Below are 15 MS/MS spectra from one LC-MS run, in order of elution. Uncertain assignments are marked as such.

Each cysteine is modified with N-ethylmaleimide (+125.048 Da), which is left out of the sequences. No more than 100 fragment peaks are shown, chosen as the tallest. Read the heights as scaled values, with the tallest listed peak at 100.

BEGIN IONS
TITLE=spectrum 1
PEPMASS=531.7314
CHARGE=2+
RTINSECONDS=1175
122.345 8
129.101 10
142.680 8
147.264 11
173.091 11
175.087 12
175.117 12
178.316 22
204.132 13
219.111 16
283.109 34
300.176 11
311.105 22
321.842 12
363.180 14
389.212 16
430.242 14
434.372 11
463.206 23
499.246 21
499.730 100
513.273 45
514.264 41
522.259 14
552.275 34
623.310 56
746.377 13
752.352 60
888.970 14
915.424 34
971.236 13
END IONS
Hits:
  M(+15.99)YEAYGGAGK, very high
Molecular formula: C46H67N11O16S | Theoretical neutral mass: 1061.4488 Da | Matched intensity: 47% | Bond coverage: 5 of 9 | Measured neutral mass: 1061.448 Da | Order not shown by the fragments: M1-Y2, G6-A8, G9-K10
Peak identities: 204.13 is y2 +GK, 389.21 is y5 +GGA, 552.28 is y6 +Y, 623.31 is y7 +A, 752.35 is y8 +E, 311.11 is b2 +M(+15.99)Y, 129.10 is y1-H2O, 283.11 is a2, 499.73 is precursor-CH4SO 2+

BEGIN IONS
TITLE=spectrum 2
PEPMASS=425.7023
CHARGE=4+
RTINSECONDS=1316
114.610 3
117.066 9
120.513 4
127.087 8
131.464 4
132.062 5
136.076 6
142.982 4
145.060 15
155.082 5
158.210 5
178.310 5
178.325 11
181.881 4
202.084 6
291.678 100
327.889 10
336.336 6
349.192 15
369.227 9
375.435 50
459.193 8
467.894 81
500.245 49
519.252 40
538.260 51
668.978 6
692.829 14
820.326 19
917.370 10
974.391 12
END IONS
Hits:
  SGGPGGFGDRDDGRPPR, high
Molecular formula: C69H106N26O25 | Theoretical neutral mass: 1698.7822 Da | Matched intensity: 79% | Bond coverage: 7 of 16 | Measured neutral mass: 1698.780 Da | Order not shown by the fragments: G5-D11, G13-R14, P15-R17
Peak identities: 369.23 is y3 +PPR, 291.68 is y5 2+ +GR, 349.19 is y6 2+ +D, 467.89 is y13 3+, 500.25 is y14 3+ +P, 375.44 is y14 4+, 519.25 is y15 3+ +G, 538.26 is y16 3+ +G, 145.06 is b2 +SG, 202.08 is b3 +G, 692.83 is y13-NH3 2+, 117.07 is a2, 127.09 is int(GP-CO), 155.08 is int(GP)

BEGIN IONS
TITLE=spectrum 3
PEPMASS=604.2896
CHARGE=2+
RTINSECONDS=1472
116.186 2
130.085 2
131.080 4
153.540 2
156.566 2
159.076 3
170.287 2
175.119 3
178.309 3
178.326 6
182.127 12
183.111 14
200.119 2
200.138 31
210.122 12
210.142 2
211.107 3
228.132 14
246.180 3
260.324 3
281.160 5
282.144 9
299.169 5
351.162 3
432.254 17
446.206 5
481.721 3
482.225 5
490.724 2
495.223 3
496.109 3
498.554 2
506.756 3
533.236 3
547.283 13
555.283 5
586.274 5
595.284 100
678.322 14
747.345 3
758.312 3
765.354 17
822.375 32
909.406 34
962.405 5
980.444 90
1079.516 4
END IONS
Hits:
  QVASGSMDGTVR, very high
Molecular formula: C47H82N16O19S | Theoretical neutral mass: 1206.5663 Da | Matched intensity: 82% | Bond coverage: 9 of 11 | Measured neutral mass: 1206.565 Da | Order not shown by the fragments: G9-V11
Peak identities: 175.12 is y1 +R, 432.25 is y4 +GTV, 547.28 is y5 +D, 678.32 is y6 +M, 765.35 is y7 +S, 822.38 is y8 +G, 909.41 is y9 +S, 980.44 is y10 +A, 490.72 is y10 2+, 1079.52 is y11 +V, 228.13 is b2 +QV, 299.17 is b3 +A, 747.35 is y7-H2O, 446.21 is y9-H2O 2+, 481.72 is y10-H2O 2+, 210.12 is b2-H2O, 211.11 is b2-NH3, 281.16 is b3-H2O, 282.14 is b3-NH3, 758.31 is b8-H2O, 200.14 is a2, 595.28 is precursor-H2O 2+, 131.08 is int(AS-CO), 159.08 is int(AS)

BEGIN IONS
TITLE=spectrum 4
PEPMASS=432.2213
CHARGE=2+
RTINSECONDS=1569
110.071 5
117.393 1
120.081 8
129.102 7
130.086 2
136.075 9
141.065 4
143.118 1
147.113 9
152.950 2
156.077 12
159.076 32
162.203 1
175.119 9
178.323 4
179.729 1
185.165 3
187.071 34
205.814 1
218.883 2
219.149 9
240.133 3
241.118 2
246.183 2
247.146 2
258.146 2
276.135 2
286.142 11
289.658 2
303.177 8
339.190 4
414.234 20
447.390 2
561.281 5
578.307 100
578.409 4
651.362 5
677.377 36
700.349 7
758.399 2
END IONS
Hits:
  DAVFQQR, moderate
Measured neutral mass: 862.428 Da
Peak identities: 175.12 is y1 +R, 303.18 is y2 +Q, 578.31 is y4 +FQ, 289.66 is y4 2+, 677.38 is y5 +V, 339.19 is y5 2+, 187.07 is b2 +DA, 286.14 is b3 +V, 561.28 is y4-NH3, 159.08 is a2, 258.15 is a3, 219.15 is int(VF-CO), 247.15 is int(VF), 276.14 is int(FQ), 120.08 is immonium F

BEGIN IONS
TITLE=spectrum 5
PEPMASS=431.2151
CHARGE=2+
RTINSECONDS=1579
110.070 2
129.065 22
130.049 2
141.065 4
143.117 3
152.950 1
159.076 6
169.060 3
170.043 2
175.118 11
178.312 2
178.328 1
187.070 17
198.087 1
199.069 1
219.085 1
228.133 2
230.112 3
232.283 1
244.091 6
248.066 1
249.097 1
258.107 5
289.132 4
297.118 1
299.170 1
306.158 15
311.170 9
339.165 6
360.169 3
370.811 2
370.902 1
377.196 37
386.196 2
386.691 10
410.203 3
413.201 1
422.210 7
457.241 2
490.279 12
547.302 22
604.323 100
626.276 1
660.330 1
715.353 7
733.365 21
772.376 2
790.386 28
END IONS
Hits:
  AGEGGLAMR, very high
Molecular formula: C34H60N12O12S | Theoretical neutral mass: 860.4174 Da | Matched intensity: 87% | Bond coverage: 8 of 8 | Measured neutral mass: 860.416 Da | Order not shown by the fragments: none
Peak identities: 175.12 is y1 +R, 306.16 is y2 +M, 377.20 is y3 +A, 490.28 is y4 +L, 547.30 is y5 +G, 604.32 is y6 +G, 733.37 is y7 +E, 790.39 is y8 +G, 129.07 is b2 +AG, 258.11 is b3 +E, 289.13 is y2-NH3, 360.17 is y3-NH3, 715.35 is y7-H2O, 772.38 is y8-H2O, 386.69 is y8-H2O 2+, 297.12 is b4-H2O, 230.11 is a3, 422.21 is precursor-H2O 2+, 159.08 is int(GE-CO), 169.06 is int(GE-H2O), 187.07 is int(GE), 228.13 is int(GGL), 244.09 is int(GEG), 299.17 is int(GGLA)

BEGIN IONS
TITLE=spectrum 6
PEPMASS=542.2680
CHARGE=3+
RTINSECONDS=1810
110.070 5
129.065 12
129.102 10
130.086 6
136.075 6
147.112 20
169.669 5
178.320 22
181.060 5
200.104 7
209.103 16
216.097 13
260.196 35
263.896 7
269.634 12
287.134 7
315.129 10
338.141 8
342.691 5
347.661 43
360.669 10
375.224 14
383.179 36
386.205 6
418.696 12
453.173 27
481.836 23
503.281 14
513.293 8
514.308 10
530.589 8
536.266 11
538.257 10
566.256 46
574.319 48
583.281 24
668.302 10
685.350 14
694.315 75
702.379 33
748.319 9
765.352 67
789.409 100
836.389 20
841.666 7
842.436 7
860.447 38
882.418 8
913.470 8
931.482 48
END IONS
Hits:
  AHEDIQAASQAQDIK, very high
Molecular formula: C67H109N21O26 | Theoretical neutral mass: 1623.7853 Da | Matched intensity: 81% | Bond coverage: 13 of 14 | Measured neutral mass: 1623.782 Da | Order not shown by the fragments: A1-H2
Peak identities: 147.11 is y1 +K, 260.20 is y2 +I, 375.22 is y3 +D, 503.28 is y4 +Q, 574.32 is y5 +A, 702.38 is y6 +Q, 789.41 is y7 +S, 860.45 is y8 +A, 931.48 is y9 +A, 209.10 is b2 +AH, 338.14 is b3 +E, 453.17 is b4 +D, 566.26 is b5 +I, 694.32 is b6 +Q, 347.66 is b6 2+, 765.35 is b7 +A, 383.18 is b7 2+, 836.39 is b8 +A, 418.70 is b8 2+, 129.10 is y1-H2O, 130.09 is y1-NH3, 685.35 is y6-NH3, 342.69 is y6-H2O 2+, 386.21 is y7-H2O 2+, 842.44 is y8-H2O, 913.47 is y9-H2O, 748.32 is b7-NH3, 536.27 is precursor-H2O 3+, 200.10 is int(QA), 216.10 is int(SQ), 287.13 is int(ASQ), 315.13 is int(AQD), 110.07 is immonium H

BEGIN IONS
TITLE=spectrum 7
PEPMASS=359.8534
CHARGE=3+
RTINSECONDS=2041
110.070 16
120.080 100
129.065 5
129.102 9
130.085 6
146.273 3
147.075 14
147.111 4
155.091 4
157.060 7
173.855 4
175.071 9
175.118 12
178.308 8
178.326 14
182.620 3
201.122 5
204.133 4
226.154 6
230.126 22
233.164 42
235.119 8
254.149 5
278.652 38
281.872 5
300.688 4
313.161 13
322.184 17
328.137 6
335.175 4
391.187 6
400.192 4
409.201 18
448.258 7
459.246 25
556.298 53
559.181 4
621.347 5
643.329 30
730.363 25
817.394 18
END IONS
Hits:
  FISSSPHFR, very high
Molecular formula: C50H72N14O13 | Theoretical neutral mass: 1076.5403 Da | Matched intensity: 80% | Bond coverage: 7 of 8 | Measured neutral mass: 1076.538 Da | Order not shown by the fragments: F1-I2
Peak identities: 175.12 is y1 +R, 322.18 is y2 +F, 459.25 is y3 +H, 230.13 is y3 2+, 556.30 is y4 +P, 278.65 is y4 2+, 643.33 is y5 +S, 730.36 is y6 +S, 817.39 is y7 +S, 409.20 is y7 2+, 313.16 is y5-H2O 2+, 400.19 is y7-H2O 2+, 233.16 is a2, 147.08 is int(SS-CO), 157.06 is int(SS-H2O), 175.07 is int(SS), 201.12 is int(IS), 235.12 is int(PH), 110.07 is immonium H, 120.08 is immonium F

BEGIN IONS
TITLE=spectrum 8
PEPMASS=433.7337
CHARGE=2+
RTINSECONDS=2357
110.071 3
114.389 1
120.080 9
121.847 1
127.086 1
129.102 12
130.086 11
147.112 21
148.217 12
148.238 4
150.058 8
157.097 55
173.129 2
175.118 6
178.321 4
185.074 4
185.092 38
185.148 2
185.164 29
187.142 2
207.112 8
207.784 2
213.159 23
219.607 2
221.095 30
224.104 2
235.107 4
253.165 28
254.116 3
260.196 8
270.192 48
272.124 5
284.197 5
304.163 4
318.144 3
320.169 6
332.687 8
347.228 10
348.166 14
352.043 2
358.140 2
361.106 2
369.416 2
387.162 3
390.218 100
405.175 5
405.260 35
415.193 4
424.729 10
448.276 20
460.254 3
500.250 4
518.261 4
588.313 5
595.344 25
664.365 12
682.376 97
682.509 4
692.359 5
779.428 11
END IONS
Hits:
  SPSFTSLK, very high
Molecular formula: C39H63N9O13 | Theoretical neutral mass: 865.4545 Da | Matched intensity: 59% | Bond coverage: 7 of 7 | Measured neutral mass: 865.453 Da | Order not shown by the fragments: none
Peak identities: 147.11 is y1 +K, 260.20 is y2 +L, 347.23 is y3 +S, 448.28 is y4 +T, 595.34 is y5 +F, 682.38 is y6 +S, 779.43 is y7 +P, 390.22 is y7 2+, 185.09 is b2 +SP, 272.12 is b3 +S, 129.10 is y1-H2O, 130.09 is y1-NH3, 664.37 is y6-H2O, 332.69 is y6-H2O 2+, 254.12 is b3-H2O, 157.10 is a2, 424.73 is precursor-H2O 2+, 207.11 is int(SF-CO), 235.11 is int(SF), 120.08 is immonium F

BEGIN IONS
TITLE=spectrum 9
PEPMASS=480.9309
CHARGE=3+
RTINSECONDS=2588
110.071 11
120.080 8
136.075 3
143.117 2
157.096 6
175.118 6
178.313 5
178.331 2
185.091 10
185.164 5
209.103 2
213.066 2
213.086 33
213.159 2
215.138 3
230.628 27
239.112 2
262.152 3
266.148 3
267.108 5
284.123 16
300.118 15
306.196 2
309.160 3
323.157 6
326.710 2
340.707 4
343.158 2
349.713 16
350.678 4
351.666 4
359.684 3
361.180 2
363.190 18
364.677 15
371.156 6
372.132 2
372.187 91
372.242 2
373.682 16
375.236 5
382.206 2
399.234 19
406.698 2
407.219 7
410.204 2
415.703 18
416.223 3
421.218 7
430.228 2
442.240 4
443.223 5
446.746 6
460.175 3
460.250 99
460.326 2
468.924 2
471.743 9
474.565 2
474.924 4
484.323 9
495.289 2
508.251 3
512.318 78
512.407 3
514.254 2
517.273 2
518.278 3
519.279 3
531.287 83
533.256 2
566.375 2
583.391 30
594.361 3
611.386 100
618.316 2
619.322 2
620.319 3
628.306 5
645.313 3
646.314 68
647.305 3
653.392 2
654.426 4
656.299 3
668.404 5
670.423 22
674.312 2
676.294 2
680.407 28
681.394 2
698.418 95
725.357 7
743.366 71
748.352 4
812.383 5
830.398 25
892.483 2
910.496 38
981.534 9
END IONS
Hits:
  RLELVSPDAPTSR, very high
Molecular formula: C61H105N19O21 | Theoretical neutral mass: 1439.7732 Da | Matched intensity: 83% | Bond coverage: 9 of 12 | Measured neutral mass: 1439.771 Da | Order not shown by the fragments: R1-E3, P10-T11
Peak identities: 175.12 is y1 +R, 262.15 is y2 +S, 460.25 is y4 +PT, 230.63 is y4 2+, 531.29 is y5 +A, 266.15 is y5 2+, 646.31 is y6 +D, 743.37 is y7 +P, 372.19 is y7 2+, 830.40 is y8 +S, 415.70 is y8 2+, 399.23 is b3 +RLE, 512.32 is b4 +L, 611.39 is b5 +V, 306.20 is b5 2+, 698.42 is b6 +S, 349.71 is b6 2+, 910.50 is b8 +PD, 981.53 is b9 +A, 442.24 is y4-H2O, 443.22 is y4-NH3, 628.31 is y6-H2O, 725.36 is y7-H2O, 812.38 is y8-H2O, 406.70 is y8-H2O 2+, 382.21 is b3-NH3, 495.29 is b4-NH3, 594.36 is b5-NH3, 680.41 is b6-H2O, 681.39 is b6-NH3, 340.71 is b6-H2O 2+, 892.48 is b8-H2O, 446.75 is b8-H2O 2+, 484.32 is a4, 583.39 is a5, 670.42 is a6, 474.92 is precursor-H2O 3+, 157.10 is int(SP-CO), 185.09 is int(SP), 185.16 is int(LV-CO), 213.09 is int(PD), 213.16 is int(LV), 284.12 is int(PDA), 300.12 is int(SPD), 371.16 is int(SPDA)

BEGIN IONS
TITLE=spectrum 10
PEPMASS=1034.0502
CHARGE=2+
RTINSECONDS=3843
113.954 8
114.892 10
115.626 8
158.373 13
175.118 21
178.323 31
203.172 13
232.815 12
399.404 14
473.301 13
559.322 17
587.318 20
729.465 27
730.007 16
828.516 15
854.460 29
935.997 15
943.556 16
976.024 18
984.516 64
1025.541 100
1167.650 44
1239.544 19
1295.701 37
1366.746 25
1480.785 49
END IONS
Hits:
  VPYNLNAQSHDVTINLIR, very high
Molecular formula: C91H147N27O28 | Theoretical neutral mass: 2066.0909 Da | Matched intensity: 71% | Bond coverage: 10 of 17 | Measured neutral mass: 2066.086 Da | Order not shown by the fragments: N4-L5, S9-H10, D11-V12, T13-I17
Peak identities: 175.12 is y1 +R, 729.47 is y6, 943.56 is y8 +DV, 1167.65 is y10 +SH, 1295.70 is y11 +Q, 1366.75 is y12 +A, 1480.79 is y13 +N, 854.46 is y15 2+ +NL, 936.00 is y16 2+ +Y, 984.52 is y17 2+ +P, 587.32 is b5, 559.32 is a5, 1025.54 is precursor-NH3 2+

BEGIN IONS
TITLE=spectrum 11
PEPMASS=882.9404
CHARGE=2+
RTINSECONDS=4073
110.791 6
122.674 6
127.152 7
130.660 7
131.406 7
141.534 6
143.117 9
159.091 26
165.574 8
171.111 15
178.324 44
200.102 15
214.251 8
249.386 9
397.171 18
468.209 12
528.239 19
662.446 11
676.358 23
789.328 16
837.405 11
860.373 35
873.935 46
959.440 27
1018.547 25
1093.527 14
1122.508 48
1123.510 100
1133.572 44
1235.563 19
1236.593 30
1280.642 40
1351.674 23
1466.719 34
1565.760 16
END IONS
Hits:
  QAVDAFDTQISDVSLR, high
Molecular formula: C75H121N21O28 | Theoretical neutral mass: 1763.8690 Da | Matched intensity: 33% | Bond coverage: 6 of 15 | Measured neutral mass: 1763.866 Da | Order not shown by the fragments: Q1-A2, V3-D4, T8-I10, S11-R16
Peak identities: 676.36 is y6, 1018.55 is y9 +TQI, 1133.57 is y10 +D, 1280.64 is y11 +F, 1351.67 is y12 +A, 1565.76 is y14 +VD, 200.10 is b2 +QA, 397.17 is b4-NH3, 468.21 is b5-NH3, 873.94 is precursor-H2O 2+

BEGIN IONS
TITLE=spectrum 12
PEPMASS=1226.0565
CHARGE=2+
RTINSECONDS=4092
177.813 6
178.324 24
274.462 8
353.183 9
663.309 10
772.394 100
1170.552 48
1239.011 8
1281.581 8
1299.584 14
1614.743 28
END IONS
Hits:
  EVAAYESSPAFEPWDPPSASSAR, low
Measured neutral mass: 2450.098 Da
Peak identities: 772.39 is y8, 1170.55 is y11 +PWD, 1299.58 is y12 +E, 1614.74 is y15 +PAF, 663.31 is b6, 1281.58 is b12, 353.18 is b4-H2O

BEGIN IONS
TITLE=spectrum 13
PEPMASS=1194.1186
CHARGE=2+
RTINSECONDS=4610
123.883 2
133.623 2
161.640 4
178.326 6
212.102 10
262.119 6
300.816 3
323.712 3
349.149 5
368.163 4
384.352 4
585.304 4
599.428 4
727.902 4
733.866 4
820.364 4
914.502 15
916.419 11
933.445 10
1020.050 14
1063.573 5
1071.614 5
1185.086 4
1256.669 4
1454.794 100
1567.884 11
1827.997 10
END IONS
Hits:
  NFSPNPYLPTGQTGGQEVLVLR, high
Molecular formula: C107H167N29O33 | Theoretical neutral mass: 2386.2281 Da | Matched intensity: 84% | Bond coverage: 7 of 21 | Organism: Rhodotorula toruloides | Measured neutral mass: 2386.223 Da | Order not shown by the fragments: N1-F2, P4-N5, P6-Y7, P9-Q12, T13-E17, V18-R22
Peak identities: 599.43 is y5, 1071.61 is y10, 1454.79 is y14, 727.90 is y14 2+, 1567.88 is y15 +L, 1828.00 is y17 +PY, 914.50 is y17 2+, 1020.05 is y19 2+ +PN, 1063.57 is y20 2+ +S, 262.12 is b2 +NF, 349.15 is b3 +S, 820.36 is b7, 933.45 is b8 +L, 916.42 is b8-NH3, 212.10 is int(PN), 585.30 is int(PNPYL)

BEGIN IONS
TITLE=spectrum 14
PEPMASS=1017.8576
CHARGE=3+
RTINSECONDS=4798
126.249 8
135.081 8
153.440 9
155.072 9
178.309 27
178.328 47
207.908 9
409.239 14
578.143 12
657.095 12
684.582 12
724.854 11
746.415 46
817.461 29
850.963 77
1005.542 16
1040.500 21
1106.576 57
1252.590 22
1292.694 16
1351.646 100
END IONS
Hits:
  STLASASPHSTPDVPPTLSVTTSAPVDFLR, high
Molecular formula: C134H215N35O46 | Theoretical neutral mass: 3050.5560 Da | Matched intensity: 73% | Bond coverage: 9 of 29 | Organism: Rhodotorula toruloides | Measured neutral mass: 3050.551 Da | Order not shown by the fragments: S1-T11, P12-D13, P16-L18, S19-V20, T22-S23, P25-R30
Peak identities: 746.42 is y6, 817.46 is y7 +A, 409.24 is y7 2+, 1005.54 is y9 +TS, 1106.58 is y10 +T, 1292.69 is y12 +SV, 850.96 is y16 2+, 1040.50 is b11, 1252.59 is b13 +PD, 1351.65 is b14 +V, 724.85 is b15 2+ +P

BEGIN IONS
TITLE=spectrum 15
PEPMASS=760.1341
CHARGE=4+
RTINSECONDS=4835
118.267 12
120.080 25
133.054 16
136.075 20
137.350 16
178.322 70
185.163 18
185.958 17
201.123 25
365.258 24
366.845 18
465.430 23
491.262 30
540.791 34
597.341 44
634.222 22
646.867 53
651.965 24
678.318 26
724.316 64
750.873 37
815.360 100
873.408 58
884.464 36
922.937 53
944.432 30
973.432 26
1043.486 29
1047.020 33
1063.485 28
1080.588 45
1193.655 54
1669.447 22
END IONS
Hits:
  ALSLHYQAPVIVVQAGTDMVEHGSDFPR, high
Molecular formula: C135H209N37O41S | Theoretical neutral mass: 3036.5127 Da | Matched intensity: 64% | Bond coverage: 9 of 27 | Measured neutral mass: 3036.507 Da | Order not shown by the fragments: A1-A8, V13-A15, G16-M19, E21-H22, G23-R28
Peak identities: 678.32 is y6, 944.43 is y8 +EH, 1043.49 is y9 +V, 724.32 is y13 2+, 873.41 is y16 2+ +VQA, 922.94 is y17 2+ +V, 884.46 is b8, 491.26 is b9 2+ +P, 1080.59 is b10 +V, 540.79 is b10 2+, 1193.66 is b11 +I, 597.34 is b11 2+, 646.87 is b12 2+ +V, 815.36 is y15-NH3 2+, 201.12 is int(LS), 120.08 is immonium F, 136.08 is immonium Y

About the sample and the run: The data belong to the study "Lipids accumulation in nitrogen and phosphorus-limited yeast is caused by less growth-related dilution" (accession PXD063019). Species listed for the study: Yarrowia lipolytica and Rhodotorula toruloides. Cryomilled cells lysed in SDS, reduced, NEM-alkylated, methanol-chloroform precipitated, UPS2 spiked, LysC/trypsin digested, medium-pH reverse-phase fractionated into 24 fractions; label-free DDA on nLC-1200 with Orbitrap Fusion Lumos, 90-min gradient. The protease used was trypsin. Fragmentation by HCD.